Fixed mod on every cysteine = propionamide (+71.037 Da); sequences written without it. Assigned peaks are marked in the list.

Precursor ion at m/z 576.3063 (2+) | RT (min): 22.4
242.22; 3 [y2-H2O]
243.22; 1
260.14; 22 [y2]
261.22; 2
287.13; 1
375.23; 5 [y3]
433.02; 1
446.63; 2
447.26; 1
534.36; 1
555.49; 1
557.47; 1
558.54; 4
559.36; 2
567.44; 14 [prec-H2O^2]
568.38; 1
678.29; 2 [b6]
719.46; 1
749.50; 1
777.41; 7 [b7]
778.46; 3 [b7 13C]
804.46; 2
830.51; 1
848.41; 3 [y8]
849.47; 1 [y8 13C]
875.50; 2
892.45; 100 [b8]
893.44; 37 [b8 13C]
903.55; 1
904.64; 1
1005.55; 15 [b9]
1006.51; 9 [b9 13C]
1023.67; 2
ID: FRETSGVDLK
Chance of being right: 99%
PTMs: none; Calculated monoisotopic mass: 1150.5982 Da; Bonds covered: 5 of 9; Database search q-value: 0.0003; Precursor neutral mass: 1150.598 Da; Residues whose order the peaks leave open: F1-R2, E3-G6

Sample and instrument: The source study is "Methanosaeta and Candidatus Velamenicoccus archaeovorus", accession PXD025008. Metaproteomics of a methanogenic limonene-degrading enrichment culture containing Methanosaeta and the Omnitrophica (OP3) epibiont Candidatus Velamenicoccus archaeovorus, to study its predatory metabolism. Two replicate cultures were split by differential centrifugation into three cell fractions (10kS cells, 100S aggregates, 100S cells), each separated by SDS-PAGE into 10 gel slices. The digesting enzyme was trypsin. Setup: LTQ Orbitrap Velos, CID. Fragment tolerance: 0.5 m/z.